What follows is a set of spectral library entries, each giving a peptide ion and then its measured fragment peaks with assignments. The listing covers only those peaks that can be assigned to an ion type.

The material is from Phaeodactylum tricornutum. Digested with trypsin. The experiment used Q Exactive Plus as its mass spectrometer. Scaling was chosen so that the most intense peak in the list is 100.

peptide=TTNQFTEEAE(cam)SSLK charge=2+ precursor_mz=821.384
120.080|50 = F immonium
129.102|86 = y1-18
130.086|38 = y1-17
147.112|49 = y1
175.107|22 = a2
185.091|22 = b2-18
201.123|10 = SL internal
203.102|33 = b2
243.108|57 = NQ internal
299.137|7 = b3-18
347.228|11 = y3
416.248|7 = y4-18
431.173|7 = TEEA internal
434.260|37 = y4
445.202|10 = b4
474.185|7 = EAE(cam)S internal
592.270|8 = b5
620.320|28 = y5
691.357|41 = y6
931.442|10 = y8-18
949.449|50 = y8
1050.493|100 = y9
1197.559|85 = y10
1325.621|21 = y11
Posterior probability: 90%

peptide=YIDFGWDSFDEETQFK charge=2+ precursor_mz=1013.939
147.112|11 = y1
159.091|36 = W immonium
205.096|2 = FG internal
216.112|6 = GW-28 internal
229.117|5 = ID internal
230.112|4 = TQ internal
235.107|17 = SF internal
244.109|7 = GW internal
245.076|4 = DE internal
249.159|100 = a2
263.101|12 = DF internal
277.154|28 = b2
294.180|15 = y2
302.112|6 = WD internal
320.123|15 = DFG internal
359.134|4 = GWD internal
374.118|2 = DEE internal
392.180|58 = b3
404.226|8 = y3-18
405.211|8 = y3-17
422.240|11 = y3
506.199|9 = DFGW internal
523.286|27 = y4
634.316|3 = y5-18
652.329|14 = y5
763.359|6 = y6-18
781.367|15 = y6
896.396|15 = y7
1043.460|14 = y8
1112.481|4 = y9-18
1130.494|28 = y9
1227.520|4 = y10-18
1228.500|5 = b10-18
1245.524|33 = y10
1431.597|11 = y11
1488.618|24 = y12
1635.697|7 = y13
1750.712|13 = y14
Posterior probability: 99%

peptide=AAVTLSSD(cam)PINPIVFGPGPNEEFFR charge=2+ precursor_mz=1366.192
197.128|5 = TL-18 internal
201.122|7 = VT internal
211.143|8 = PI internal
215.138|6 = TL internal
242.148|8 = b3
322.187|5 = y2
325.186|47 = b4-18
343.196|17 = b4
428.286|6 = a5
438.270|15 = b5-18
456.279|10 = b5
469.253|11 = y3
497.237|6 = D(cam)PIN internal
525.301|8 = b6-18
535.324|5 = PINPI internal
543.311|7 = b6
598.293|10 = y4
634.395|6 = PINPIV internal
727.345|8 = y5
784.377|16 = b8-18
802.393|7 = b8
938.433|10 = y7
995.461|9 = y8
1092.509|43 = y9
1126.573|5 = b11
1132.501|9 = y10-17
1149.531|100 = y10
1279.573|6 = y11-17
1296.597|88 = y11
1395.664|48 = y12
1508.739|6 = y13
1605.804|97 = y14
1719.840|37 = y15
1832.912|5 = y16
1912.951|5 = y17-17
1929.990|60 = y17
1987.017|12 = b20-18
2102.039|10 = y18
2189.081|13 = y19
2276.098|17 = y20
Posterior probability: 90%

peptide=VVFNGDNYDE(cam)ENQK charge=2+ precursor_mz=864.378
120.081|88 = F immonium
129.102|39 = y1-18
130.086|13 = y1-17
136.075|19 = Y immonium
147.112|22 = y1
171.149|100 = a2
172.071|4 = NG internal
199.143|78 = b2
234.122|5 = FN-28 internal
243.109|4 = NQ internal
258.143|5 = y2-17
262.117|25 = FN internal
275.169|8 = y2
287.096|4 = NGD internal
389.212|27 = y3
434.165|4 = FNGD internal
518.254|18 = y4
687.287|4 = y5-17
704.318|25 = y5
819.347|37 = y6
982.407|21 = y7
1096.454|17 = y8
1211.481|13 = y9
1268.491|29 = y10
1382.531|15 = y11
1529.593|16 = y12
Posterior probability: 85%

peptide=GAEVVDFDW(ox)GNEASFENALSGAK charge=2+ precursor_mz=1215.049
201.086|6 = AE internal
201.123|8 = y2-17
215.102|4 = VD internal
218.150|7 = y2
229.118|15 = EV internal
230.114|4 = a3
235.107|4 = SF internal
258.108|100 = b3
275.170|18 = y3
300.153|7 = AEV internal
314.169|6 = VVD internal
329.181|27 = a4
339.166|7 = b4-18
357.176|73 = b4
362.203|53 = y4
428.252|11 = a5
443.214|4 = EVVD internal
456.243|17 = b5
475.286|27 = y5
477.196|5 = VDFD internal
546.322|23 = y6
553.260|7 = b6-18
571.273|6 = b6
580.205|6 = DFDW(ox) internal
660.367|31 = y7
718.335|6 = b7
789.408|26 = y8
936.486|22 = y9
1023.508|46 = y10
1094.546|39 = y11
1206.570|7 = y12-17
1223.588|18 = y12
1337.617|13 = y13
1377.622|7 = y14-17
1394.656|44 = y14
1579.718|6 = y15-17
1596.725|28 = y15
1694.732|8 = y16-17
1711.752|32 = y16
1858.826|16 = y17
1956.832|8 = y18-17
1973.855|26 = y18
2072.926|8 = y19
2073.917|12 = y19 isotope
Posterior probability: 90%